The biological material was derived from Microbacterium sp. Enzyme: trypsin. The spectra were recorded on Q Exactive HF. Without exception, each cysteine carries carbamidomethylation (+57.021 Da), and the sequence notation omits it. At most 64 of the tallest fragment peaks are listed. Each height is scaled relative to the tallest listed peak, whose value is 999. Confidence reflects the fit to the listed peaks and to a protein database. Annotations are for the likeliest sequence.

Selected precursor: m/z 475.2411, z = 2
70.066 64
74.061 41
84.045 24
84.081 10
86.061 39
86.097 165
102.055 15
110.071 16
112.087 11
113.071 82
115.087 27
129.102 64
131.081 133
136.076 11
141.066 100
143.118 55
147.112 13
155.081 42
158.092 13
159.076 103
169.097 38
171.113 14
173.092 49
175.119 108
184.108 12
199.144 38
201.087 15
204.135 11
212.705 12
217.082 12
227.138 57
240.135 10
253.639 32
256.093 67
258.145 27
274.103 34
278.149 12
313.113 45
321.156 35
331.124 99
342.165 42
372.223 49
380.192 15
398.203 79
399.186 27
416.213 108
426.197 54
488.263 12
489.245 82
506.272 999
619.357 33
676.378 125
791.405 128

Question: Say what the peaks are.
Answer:
* 175.119 = y1 +R
* 506.272 = y4 +PAY
* 253.639 = y4^2
* 619.357 = y5 +I
* 676.378 = y6 +G
* 791.405 = y7 +D
* 159.076 = b2 +GT
* 274.103 = b3 +D
* 331.124 = b4 +G
* 158.092 = y1-NH3
* 321.156 = y2-NH3
* 488.263 = y4-H2O
* 489.245 = y4-NH3
* 141.066 = b2-H2O
* 256.093 = b3-H2O
* 313.113 = b4-H2O
* 426.197 = b5-H2O
* 131.081 = a2
* 143.118 = GI-CO internal
* 169.097 = PA internal
* 171.113 = GI internal
* 217.082 = TD internal
* 70.066 = Imm-P
* 74.061 = Imm-T
* 86.097 = Imm-L/I
* 112.087 = Imm-R-NH3
* 136.076 = Imm-Y

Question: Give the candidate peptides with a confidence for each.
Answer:
- GTDGIPAYR | high

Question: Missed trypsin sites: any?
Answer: Missed sites: 0.

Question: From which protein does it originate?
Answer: DUF349 domain-containing protein (PWF71_08000, A0AAJ6ARF9, Microbacterium maritypicum), residues 267 to 275 (shared; other genes: 2).